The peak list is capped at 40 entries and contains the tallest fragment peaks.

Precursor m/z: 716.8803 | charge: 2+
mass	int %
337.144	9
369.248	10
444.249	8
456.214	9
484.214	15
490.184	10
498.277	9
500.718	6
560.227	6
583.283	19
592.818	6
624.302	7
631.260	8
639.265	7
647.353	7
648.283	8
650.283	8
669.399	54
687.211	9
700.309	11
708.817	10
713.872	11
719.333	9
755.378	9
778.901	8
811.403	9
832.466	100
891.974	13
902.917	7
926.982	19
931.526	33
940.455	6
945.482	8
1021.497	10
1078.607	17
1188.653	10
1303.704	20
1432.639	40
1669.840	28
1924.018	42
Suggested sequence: EPQFVYPNILGR (prob. 0.90)
Mods: none; Elemental formula: C67H101N17O18; Precursor error: -3.5 ppm; Bonds covered: 5 of 11; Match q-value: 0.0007; Precursor neutral mass: 1431.746 Da; Order taken from the database: P2-Q3, P7-R12
Assigned peaks: y6 at 669.399 | y7 at 832.466 | y8 at 931.526 | y9 at 1078.607 | y11 at 1303.704 | b3-18 at 337.144 | b4-18 at 484.214 | b5-18 at 583.283

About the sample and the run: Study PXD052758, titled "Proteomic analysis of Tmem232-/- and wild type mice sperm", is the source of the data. Derived from Mus musculus. Sample details: material: sperm from caudal epididymis; time: 8 weeks old; multiplexed genotypes: Tmem232 knockout and wild type. Protease: trypsin. The peptides were measured on timsTOF Pro. Peaks come from MaxQuant's processed lists, in which most multiply charged fragments are given as 1+.